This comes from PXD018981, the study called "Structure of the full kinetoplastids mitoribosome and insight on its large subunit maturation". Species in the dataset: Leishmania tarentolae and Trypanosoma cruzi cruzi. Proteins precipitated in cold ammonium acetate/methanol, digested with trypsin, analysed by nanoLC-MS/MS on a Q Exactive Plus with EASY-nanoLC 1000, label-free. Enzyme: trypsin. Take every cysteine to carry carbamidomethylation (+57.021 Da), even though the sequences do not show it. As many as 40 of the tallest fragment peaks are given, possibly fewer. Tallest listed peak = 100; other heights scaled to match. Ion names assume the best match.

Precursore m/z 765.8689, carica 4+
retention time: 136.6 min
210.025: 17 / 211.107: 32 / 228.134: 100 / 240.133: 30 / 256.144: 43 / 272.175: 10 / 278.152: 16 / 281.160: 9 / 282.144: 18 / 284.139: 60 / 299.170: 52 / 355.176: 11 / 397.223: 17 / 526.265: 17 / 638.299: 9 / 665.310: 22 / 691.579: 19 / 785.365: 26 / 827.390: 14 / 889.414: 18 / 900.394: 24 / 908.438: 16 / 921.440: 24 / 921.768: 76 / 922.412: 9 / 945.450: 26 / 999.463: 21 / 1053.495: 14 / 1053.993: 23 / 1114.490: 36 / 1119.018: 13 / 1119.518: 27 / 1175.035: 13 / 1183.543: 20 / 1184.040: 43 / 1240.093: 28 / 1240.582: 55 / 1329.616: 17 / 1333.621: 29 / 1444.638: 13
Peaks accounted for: [(211.107, "b2-NH3"), (228.134, "b2"), (256.144, "internal-PW-CO"), (278.152, "y2"), (281.160, "b3-H2O"), (282.144, "b3-NH3"), (284.139, "internal-PW"), (299.170, "b3"), (355.176, "internal-APW"), (397.223, "internal-PWL"), (526.265, "internal-PWLE"), (638.299, "y5"), (665.310, "y11++"), (785.365, "y6"), (900.394, "y7"), (921.440, "y22+++"), (921.768, "y22+++ isotope"), (999.463, "y8"), (1053.495, "y17++"), (1053.993, "y17++ isotope"), (1114.490, "y9"), (1119.018, "y18++"), (1119.518, "y18++ isotope"), (1175.035, "y19-NH3++"), (1183.543, "y19++"), (1184.040, "y19++ isotope"), (1329.616, "y11"), (1444.638, "y12")]
Proposed peptides: {"NLAPWLEMYQKELDSKDVDFCSLMK": 0.99}
Formula: C136H210N32O42S3
Mass error: +0.7 ppm
Intensity explained: 75%
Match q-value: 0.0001